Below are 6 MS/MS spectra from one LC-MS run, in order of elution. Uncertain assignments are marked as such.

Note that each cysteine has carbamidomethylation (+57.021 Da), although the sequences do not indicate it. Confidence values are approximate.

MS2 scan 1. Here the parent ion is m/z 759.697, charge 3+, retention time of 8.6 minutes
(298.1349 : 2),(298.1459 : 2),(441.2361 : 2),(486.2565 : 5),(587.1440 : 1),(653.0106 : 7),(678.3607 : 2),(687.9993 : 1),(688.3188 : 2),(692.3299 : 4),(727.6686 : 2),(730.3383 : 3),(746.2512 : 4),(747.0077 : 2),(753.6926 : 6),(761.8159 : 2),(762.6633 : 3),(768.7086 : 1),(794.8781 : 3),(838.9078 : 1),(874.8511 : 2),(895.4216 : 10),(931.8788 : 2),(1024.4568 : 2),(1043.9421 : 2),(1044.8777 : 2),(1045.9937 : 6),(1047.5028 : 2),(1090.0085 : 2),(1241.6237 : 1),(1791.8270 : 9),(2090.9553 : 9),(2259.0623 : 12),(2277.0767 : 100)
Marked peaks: nothing assigned
Likeliest peptide: unassigned

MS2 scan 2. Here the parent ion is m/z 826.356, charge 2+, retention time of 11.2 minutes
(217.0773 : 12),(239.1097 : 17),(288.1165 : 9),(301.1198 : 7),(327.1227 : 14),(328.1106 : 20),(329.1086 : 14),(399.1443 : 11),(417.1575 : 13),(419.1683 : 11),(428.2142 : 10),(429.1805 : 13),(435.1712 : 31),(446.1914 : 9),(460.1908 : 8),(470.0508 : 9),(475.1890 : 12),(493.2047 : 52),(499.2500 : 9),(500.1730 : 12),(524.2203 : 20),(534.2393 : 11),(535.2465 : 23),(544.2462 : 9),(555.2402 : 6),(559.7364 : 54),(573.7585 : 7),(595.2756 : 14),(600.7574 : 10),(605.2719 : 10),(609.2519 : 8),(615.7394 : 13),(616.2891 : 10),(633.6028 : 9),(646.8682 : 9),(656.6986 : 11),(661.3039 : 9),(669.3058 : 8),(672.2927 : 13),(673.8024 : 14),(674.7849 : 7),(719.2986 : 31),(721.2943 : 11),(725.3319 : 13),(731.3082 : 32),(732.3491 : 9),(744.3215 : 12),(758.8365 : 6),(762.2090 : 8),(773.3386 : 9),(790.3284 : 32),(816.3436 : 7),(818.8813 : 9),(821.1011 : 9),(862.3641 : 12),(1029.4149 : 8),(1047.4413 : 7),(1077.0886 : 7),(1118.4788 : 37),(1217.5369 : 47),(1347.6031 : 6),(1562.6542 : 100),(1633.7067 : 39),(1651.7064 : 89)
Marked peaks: nothing assigned
Likeliest peptide: unknown

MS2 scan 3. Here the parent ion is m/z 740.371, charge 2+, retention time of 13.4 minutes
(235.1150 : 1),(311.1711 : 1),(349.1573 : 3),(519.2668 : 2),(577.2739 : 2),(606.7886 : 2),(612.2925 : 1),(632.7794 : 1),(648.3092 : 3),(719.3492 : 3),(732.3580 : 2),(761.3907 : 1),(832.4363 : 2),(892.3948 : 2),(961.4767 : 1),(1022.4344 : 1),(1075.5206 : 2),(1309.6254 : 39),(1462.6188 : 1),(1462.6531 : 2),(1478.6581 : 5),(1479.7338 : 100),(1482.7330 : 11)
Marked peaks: nothing assigned
Likeliest peptide: no reliable match

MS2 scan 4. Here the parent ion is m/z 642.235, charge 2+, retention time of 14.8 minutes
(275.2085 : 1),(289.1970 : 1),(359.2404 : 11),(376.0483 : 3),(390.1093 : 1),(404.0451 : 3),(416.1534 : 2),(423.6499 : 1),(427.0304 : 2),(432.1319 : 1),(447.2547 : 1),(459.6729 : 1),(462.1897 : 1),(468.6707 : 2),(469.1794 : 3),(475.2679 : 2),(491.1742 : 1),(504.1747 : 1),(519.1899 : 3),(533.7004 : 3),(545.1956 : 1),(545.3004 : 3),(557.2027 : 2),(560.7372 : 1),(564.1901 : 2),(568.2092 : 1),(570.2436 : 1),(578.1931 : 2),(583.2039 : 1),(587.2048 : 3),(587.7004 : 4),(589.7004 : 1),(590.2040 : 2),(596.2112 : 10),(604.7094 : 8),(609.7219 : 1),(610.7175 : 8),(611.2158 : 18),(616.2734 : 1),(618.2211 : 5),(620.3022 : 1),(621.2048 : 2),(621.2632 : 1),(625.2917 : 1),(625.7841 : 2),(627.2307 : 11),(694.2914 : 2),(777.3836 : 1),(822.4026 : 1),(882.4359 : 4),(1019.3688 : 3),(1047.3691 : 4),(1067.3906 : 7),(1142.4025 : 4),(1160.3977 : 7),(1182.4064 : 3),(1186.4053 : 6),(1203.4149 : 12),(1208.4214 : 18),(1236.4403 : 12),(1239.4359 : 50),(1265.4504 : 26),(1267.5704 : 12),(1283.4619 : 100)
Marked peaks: nothing assigned
Likeliest peptide: not identified

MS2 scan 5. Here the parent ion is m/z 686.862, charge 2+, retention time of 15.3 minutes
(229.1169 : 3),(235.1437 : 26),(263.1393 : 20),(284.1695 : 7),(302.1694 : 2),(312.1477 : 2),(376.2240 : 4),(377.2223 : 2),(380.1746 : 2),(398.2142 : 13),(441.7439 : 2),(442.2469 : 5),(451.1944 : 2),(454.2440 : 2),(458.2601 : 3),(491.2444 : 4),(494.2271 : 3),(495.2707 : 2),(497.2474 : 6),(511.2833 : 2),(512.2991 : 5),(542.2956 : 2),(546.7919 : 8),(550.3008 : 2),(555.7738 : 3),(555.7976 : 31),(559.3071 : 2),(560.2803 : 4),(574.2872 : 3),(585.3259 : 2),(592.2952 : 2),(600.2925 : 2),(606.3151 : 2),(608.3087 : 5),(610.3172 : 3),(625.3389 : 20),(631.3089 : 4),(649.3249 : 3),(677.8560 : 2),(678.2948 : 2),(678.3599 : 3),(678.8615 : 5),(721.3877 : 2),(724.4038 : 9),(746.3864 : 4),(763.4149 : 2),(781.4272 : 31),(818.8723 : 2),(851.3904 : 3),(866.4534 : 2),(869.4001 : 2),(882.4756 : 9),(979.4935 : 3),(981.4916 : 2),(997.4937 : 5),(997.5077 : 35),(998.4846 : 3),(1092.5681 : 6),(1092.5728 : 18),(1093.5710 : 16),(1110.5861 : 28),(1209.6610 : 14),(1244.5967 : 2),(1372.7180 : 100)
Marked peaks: nothing assigned
Likeliest peptide: not identified

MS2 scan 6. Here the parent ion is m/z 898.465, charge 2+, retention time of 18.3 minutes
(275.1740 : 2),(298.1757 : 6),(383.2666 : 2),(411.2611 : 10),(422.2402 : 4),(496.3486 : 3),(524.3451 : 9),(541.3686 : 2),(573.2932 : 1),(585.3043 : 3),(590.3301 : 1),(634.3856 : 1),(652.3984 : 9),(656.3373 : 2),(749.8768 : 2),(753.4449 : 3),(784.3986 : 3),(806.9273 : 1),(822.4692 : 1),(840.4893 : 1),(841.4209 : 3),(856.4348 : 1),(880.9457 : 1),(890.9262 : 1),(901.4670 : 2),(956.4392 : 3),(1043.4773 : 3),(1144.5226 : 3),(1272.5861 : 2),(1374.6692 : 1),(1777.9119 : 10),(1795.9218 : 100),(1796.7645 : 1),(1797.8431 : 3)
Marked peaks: nothing assigned
Likeliest peptide: no peptide assigned

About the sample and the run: The sample originates from Saccharomyces cerevisiae. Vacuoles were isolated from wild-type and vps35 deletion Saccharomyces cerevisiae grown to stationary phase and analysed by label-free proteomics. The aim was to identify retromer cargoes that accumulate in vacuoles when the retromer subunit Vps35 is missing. Recorded for this sample: strain: BY4741; material: isolated vacuoles; genotype: vps35 deletion; time: stationary phase. Proteins were cut into peptides with trypsin. The data come from timsTOF Pro.